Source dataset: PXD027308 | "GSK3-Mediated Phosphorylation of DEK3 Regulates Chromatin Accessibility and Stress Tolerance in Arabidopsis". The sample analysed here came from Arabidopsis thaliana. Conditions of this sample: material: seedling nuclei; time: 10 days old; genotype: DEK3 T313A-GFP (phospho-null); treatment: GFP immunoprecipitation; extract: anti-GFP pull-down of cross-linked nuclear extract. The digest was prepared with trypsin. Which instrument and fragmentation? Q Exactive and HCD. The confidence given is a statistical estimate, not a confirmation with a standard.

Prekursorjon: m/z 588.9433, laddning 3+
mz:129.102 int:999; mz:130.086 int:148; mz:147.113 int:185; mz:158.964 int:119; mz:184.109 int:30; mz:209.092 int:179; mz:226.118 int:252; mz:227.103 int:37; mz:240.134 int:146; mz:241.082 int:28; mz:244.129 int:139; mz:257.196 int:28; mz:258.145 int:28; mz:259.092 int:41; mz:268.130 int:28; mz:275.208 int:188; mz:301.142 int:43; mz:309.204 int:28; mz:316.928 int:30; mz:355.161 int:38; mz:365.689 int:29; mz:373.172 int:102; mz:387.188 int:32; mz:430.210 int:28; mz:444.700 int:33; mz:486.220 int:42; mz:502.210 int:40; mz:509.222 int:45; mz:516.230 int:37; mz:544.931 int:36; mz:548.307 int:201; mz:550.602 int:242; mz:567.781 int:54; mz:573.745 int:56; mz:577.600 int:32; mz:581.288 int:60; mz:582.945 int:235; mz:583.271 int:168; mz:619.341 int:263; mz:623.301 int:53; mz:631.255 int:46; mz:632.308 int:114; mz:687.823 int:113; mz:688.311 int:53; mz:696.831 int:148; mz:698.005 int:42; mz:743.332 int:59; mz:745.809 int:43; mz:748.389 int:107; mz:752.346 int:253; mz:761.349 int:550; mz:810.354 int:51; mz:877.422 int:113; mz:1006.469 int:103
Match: DKEEEKEEEAGSEKK
Confidence: 99%
Runners-up: none
Chemical formula: C71H117N19O33
Error: +1.1 ppm
Backbone bonds with an ion: 12 of 14
Residues the ladder does not order: G11-E13
Assigned peaks:
* 147.113 = y1
* 275.208 = y2
* 548.307 = y5
* 619.341 = y6
* 748.389 = y7
* 877.422 = y8
* 1006.469 = y9
* 567.781 = y10 2+
* 632.308 = y11 2+
* 696.831 = y12 2+
* 761.349 = y13 2+
* 550.602 = y14 3+
* 244.129 = b2
* 373.172 = b3
* 502.210 = b4
* 631.255 = b5
* 444.700 = b7 2+
* 509.222 = b8 2+
* 573.745 = b9 2+
* 745.809 = b13 2+
* 129.102 = y1-H2O
* 130.086 = y1-NH3
* 257.196 = y2-H2O
* 365.689 = y7-H2O 2+
* 430.210 = y8-H2O 2+
* 623.301 = y11-H2O 2+
* 687.823 = y12-H2O 2+
* 688.311 = y12-NH3 2+
* 752.346 = y13-H2O 2+
* 226.118 = b2-H2O
* 227.103 = b2-NH3
* 355.161 = b3-H2O
* 582.945 = precursor-H2O 3+
* 583.271 = precursor-NH3 3+
* 240.134 = int. KE-H2O
* 241.082 = int. EE-H2O
* 258.145 = int. KE
* 259.092 = int. EE
* 387.188 = int. KEE
* 516.230 = int. KEEE